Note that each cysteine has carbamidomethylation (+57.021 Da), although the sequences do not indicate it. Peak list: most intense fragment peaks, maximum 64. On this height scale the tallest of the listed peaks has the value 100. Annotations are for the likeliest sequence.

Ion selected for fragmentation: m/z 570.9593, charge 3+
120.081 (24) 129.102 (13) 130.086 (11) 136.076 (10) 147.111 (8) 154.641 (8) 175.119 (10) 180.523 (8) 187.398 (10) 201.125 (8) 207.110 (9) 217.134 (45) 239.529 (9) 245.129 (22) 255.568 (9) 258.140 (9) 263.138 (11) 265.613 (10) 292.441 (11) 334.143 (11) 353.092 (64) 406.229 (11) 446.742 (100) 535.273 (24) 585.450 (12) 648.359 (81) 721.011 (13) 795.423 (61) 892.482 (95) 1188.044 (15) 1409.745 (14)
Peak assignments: 147.111 y1 +K; 406.229 y4 +TSA; 535.273 y5 +E; 648.359 y6 +L; 795.423 y7 +F; 892.482 y8 +P; 446.742 y8++; 129.102 y1-H2O; 130.086 y1-NH3; 201.125 y2-NH3; 217.134 PF-CO internal; 245.129 PF internal; 120.081 Imm-F
Call: EFADSLGVPFLETSAK
Certainty: 90%
PTMs: none
Mass error: +2.8 ppm
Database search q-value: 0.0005
Observed mass: 1709.856 Da

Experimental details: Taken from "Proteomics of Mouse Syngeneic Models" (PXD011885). The biological source of the sample is Mus musculus. Recorded for this sample: strain: EMT6; tumor type: breast cancer; extract: membrane-enriched fraction. The proteins were cleaved with trypsin. The instrument was Q Exactive, and the fragmentation method was HCD.